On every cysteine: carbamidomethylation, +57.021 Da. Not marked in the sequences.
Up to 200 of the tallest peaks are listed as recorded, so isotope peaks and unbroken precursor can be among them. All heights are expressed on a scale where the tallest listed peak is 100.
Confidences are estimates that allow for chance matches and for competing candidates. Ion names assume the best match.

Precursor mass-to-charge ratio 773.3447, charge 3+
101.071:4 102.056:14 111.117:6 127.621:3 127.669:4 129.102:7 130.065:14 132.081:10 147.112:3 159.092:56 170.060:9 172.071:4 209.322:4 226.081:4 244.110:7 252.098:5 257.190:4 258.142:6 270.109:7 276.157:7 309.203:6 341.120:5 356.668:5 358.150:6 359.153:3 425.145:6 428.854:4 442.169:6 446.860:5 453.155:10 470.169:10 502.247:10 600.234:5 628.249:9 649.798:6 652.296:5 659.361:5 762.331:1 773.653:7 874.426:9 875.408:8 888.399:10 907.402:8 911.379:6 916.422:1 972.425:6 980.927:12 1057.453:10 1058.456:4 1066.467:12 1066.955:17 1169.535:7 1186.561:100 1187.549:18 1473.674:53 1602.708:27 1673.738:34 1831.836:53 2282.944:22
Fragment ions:
immonium Q	101.071
immonium E	102.056
y1-H2O	129.102
y2-NH3²⁺	130.065
y1	147.112
immonium W	159.092
internal GN	172.071
b2	244.110
y2-H2O	258.142
y2	276.157
b3-NH3	341.120
b3	358.150
internal EGTA	359.153
b4-NH3	470.169
y4	502.247
b6-NH3	628.249
y11-NH3²⁺	649.798
y7	874.426
y17-H2O²⁺	907.402
y17²⁺	916.422
y18-NH3²⁺	972.425
y18²⁺	980.927
y20-H2O²⁺	1057.453
y20²⁺	1066.467
y10-NH3	1169.535
y10	1186.561
y13	1473.674
y14	1602.708
y15	1673.738
y17	1831.836
Leading candidate: WGNEGTAEGTEPSQSERPEEK - 0.99
PTMs: none; Error: +1.2 ppm; Share of listed intensity explained: 71%; Protein match: Lymphocyte-specific protein 1 (Lsp1, P19973); Taxon: Mus musculus; Measured neutral mass: 2317.012 Da

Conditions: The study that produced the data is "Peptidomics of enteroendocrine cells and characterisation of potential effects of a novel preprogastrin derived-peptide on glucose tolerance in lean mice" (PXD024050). Sample organism: Mus musculus. Prep note: protease digestion skipped. Which instrument? Q Exactive.